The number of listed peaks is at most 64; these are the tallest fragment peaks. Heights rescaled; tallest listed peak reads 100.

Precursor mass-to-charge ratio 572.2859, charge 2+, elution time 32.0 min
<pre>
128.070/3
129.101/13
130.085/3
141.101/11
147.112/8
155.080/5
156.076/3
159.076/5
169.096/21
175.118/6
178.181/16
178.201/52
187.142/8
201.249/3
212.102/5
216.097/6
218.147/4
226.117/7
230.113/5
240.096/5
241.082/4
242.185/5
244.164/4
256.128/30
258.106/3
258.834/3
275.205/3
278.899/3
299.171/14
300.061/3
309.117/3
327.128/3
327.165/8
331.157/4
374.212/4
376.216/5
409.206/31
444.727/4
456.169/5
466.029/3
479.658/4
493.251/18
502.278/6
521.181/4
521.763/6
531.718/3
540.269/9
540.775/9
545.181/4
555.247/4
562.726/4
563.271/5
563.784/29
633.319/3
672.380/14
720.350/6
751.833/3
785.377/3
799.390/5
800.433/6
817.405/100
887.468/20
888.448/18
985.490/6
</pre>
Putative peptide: TGPAPSQEAGTK, very strong, 99%
Modified residues: none; Chemical formula: C47H78N14O19; Precursor mass error: +0.4 ppm; Bonds covered: 8 of 11; Species: Homo sapiens; Observed mass: 1142.557 Da; Termini: one end was not made by the enzyme
What each peak is: 129.101 y1-H2O; 130.085 y1-NH3; 141.101 PA-CO internal; 147.112 y1; 155.080 GP internal; 159.076 b2; 169.096 PA internal; 212.102 AGT-H2O internal; 216.097 SQ internal; 226.117 GPA internal; 230.113 AGT internal; 240.096 QE-H2O internal; 256.128 b3; 258.106 QE internal; 299.171 a4; 327.165 b4; 376.216 y4; 409.206 y8 2+; 444.727 y9 2+; 493.251 y10 2+; 521.763 y11 2+; 563.271 precursor-H2O 2+; 633.319 y6; 720.350 y7; 799.390 y8-H2O; 817.405 y8; 888.448 y9; 985.490 y10

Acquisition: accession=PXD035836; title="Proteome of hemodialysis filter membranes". Material from Homo sapiens was analysed. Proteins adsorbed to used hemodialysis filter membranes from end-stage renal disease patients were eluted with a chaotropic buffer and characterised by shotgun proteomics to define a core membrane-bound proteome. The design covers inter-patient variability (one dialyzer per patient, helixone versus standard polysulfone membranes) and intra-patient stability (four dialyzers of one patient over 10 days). Experimental condition: material: hemodialysis membrane eluate; clinical group: end stage renal disease; treatment: hemodialysis; extract: chaotropic buffer elution; method: Orbitrap Fusion Lumos. Digestion protease: trypsin. Peptides were fragmented with HCD.